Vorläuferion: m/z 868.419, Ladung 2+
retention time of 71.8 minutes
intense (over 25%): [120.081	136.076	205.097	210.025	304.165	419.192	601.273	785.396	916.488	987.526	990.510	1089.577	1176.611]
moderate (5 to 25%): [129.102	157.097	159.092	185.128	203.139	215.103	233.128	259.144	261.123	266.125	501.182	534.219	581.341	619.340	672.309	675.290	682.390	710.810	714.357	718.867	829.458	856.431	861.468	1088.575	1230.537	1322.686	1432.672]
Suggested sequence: FGVDDNTASFTGHALAL
Estimated probability: 99%
Alternatives: none in contention
Modified residues: none
Calculated mass: 1734.8213 Da
Intensity explained: 54%
Source protein: Rab GDP dissociation inhibitor (PLOB_00019207, A0ABN8RGQ6)
Location: 176-192
Neutral mass: 1734.823 Da
Peptide ends: one end was not made by the enzyme
Residues whose order the peaks leave open: F1-G2, G12-H13, A16-L17
Peaks accounted for: 203.14 = y(2), 581.34 = y(6), 682.39 = y(7), 829.46 = y(8), 916.49 = y(9), 987.53 = y(10), 1088.58 = y(11), 1432.67 = y(14), 205.10 = b(2), 304.17 = b(3), 419.19 = b(4), 534.22 = b(5), 675.29 = b(13) 2+, 710.81 = b(14) 2+, 185.13 = y(2)-H2O, 129.10 = int GV-CO, 157.10 = int GV, 215.10 = int VD, 266.13 = int GHA, 120.08 = Imm-F

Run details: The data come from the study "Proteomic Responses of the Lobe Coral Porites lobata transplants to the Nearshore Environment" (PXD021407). organism=Porites lobata. Sample conditions: material: coral fragment; extract: host S9 post-mitochondrial protein fraction, tryptic digest. Proteins were proteolysed with trypsin. Spectra were recorded on Q Exactive using HCD fragmentation.